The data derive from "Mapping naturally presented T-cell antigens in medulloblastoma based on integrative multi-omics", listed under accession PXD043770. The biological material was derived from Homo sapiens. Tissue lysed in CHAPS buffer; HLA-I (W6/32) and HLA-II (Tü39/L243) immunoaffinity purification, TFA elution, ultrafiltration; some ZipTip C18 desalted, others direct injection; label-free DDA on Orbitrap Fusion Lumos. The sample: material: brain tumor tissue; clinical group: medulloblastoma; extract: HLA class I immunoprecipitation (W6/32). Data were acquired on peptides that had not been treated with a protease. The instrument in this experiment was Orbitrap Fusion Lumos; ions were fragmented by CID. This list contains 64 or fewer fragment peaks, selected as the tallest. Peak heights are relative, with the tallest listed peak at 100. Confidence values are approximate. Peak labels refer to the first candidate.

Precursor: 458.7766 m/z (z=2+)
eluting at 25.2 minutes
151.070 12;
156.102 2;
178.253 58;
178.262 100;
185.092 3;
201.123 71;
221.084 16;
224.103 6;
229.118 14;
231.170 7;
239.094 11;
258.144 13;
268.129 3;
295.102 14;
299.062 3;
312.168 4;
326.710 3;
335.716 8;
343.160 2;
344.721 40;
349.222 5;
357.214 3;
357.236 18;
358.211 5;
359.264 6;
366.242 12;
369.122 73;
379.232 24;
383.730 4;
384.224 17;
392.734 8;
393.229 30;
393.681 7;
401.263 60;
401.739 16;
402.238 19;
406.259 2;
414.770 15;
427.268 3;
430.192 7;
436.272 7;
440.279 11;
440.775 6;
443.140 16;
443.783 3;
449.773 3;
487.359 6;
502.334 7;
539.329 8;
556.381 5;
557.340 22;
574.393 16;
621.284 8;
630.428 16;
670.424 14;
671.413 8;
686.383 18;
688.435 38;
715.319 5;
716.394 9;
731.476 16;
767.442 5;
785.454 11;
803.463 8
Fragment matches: 231.170 y(2)+; 359.264 y(3)+; 487.359 y(4)+; 574.393 y(5)+; 688.435 y(6)+; 344.721 y(6)++; 401.263 y(7)++; 229.118 b(2)+; 343.160 b(3)+; 430.192 b(4)+; 686.383 b(6)+; 785.454 b(7)+; 393.229 b(7)++; 556.381 y(5)-H2O+; 670.424 y(6)-H2O+; 671.413 y(6)-NH3+; 335.716 y(6)-H2O++; 767.442 b(7)-H2O+; 384.224 b(7)-H2O++; 201.123 a(2)+; 449.773 prec-H2O++
Assignment: DINSKKVL, probability 99%
PTMs: none; Formula: C40H73N11O13; Matched intensity: 39%; Organism: Homo sapiens; Stretches of unproven order: none